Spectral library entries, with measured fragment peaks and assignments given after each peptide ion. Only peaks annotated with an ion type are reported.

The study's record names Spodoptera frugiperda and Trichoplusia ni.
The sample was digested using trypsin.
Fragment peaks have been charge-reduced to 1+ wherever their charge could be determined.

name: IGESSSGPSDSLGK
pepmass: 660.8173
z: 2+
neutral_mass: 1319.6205
msms:
  171.113: 100  # b2
  760.384: 100  # y8
  847.417: 94  # y9
  703.362: 91  # y7
  1021.479: 74  # y11
  129.102: 72  # y1-H2O
  1207.543: 72  # y13
  934.447: 59  # y10
  404.250: 50  # y4
  204.134: 47  # y2
  187.071: 46  # internal GE
  147.113: 38  # y1
  274.103: 38  # internal GES
  300.156: 26  # b3
  173.129: 24  # internal SL-CO
  143.118: 23  # a2
  217.082: 20  # internal ES
  199.071: 19  # internal ES-H2O
  256.093: 18  # internal GES-H2O
  130.086: 18  # y1-NH3
  201.123: 18  # internal SL
Posterior probability: 99%

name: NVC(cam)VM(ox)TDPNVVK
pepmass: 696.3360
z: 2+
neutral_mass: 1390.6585
msms:
  186.124: 100  # a2
  556.345: 95  # y5
  133.043: 38  # imm C(cam)
  214.119: 28  # b2
  147.113: 26  # y1
  374.149: 25  # b3
  129.102: 24  # y1-H2O
  855.457: 20  # y8-CH4SO
  410.240: 18  # internal PNVV
  919.456: 17  # y8
  1114.555: 17  # y10-CH4SO
  130.086: 13  # y1-NH3
  246.181: 13  # y2
  772.422: 9  # y7
  407.141: 8  # internal C(cam)VM(ox)
  1018.527: 8  # y9
Posterior probability: 99%

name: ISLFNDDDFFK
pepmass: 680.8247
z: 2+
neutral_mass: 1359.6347
msms:
  120.081: 100  # imm F
  173.128: 84  # a2
  1047.441: 66  # y8
  201.123: 60  # b2
  900.372: 56  # y7
  441.250: 38  # y3
  294.181: 38  # y2
  296.197: 36  # b3-H2O
  233.165: 32  # internal LF-CO
  1247.557: 29  # y10
  147.113: 27  # y1
  786.329: 26  # y6
  556.277: 26  # y4
  671.304: 25  # y5
  460.130: 23  # internal NDDD
  183.113: 22  # b2-H2O
  129.102: 19  # y1-H2O
  1160.527: 16  # y9
  883.345: 14  # y7-NH3
  130.086: 14  # y1-NH3
  346.087: 12  # internal DDD
  262.118: 12  # internal FN
  261.160: 10  # internal LF
  230.077: 9  # internal ND
  378.129: 8  # internal DDF
  263.101: 7  # internal DF
  493.156: 6  # internal DDDF
  492.172: 6  # internal FNDD
Posterior probability: 99%